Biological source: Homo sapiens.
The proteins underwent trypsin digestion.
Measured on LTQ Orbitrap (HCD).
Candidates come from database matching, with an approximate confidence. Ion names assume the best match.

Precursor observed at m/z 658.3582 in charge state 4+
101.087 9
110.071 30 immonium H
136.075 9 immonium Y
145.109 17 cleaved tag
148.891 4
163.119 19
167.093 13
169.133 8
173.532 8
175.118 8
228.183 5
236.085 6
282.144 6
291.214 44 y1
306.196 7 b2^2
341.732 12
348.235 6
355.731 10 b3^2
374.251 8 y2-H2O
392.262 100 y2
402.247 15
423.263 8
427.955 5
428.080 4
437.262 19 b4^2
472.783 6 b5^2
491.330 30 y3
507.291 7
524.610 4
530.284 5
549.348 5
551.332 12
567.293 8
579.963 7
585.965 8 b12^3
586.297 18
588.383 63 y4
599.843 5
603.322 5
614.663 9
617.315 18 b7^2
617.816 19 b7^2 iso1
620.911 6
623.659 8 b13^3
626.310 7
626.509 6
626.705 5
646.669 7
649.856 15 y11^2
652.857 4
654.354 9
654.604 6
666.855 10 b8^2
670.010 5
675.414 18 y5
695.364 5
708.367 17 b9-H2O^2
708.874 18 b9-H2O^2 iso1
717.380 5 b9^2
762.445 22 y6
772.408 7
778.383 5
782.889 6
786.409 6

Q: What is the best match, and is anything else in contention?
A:
* [iTRAQ4plex]-H[Carbamidomethyl]K[iTRAQ4plex]VYAC[Carbamidomethyl]EVTHQGLSSPVTK[iTRAQ4plex] 90%

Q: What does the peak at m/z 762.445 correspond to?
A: That peak, m/z 762.445, is y6: the last 6 residues (SSPVTK), charge 1+.

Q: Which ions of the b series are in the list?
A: b2, b3, b4, b5, b7, b8, b9, b12 and b13.

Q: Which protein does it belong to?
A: Immunoglobulin kappa constant (IGKC, P01834), residues 82 to 100 (shared; other genes: 1).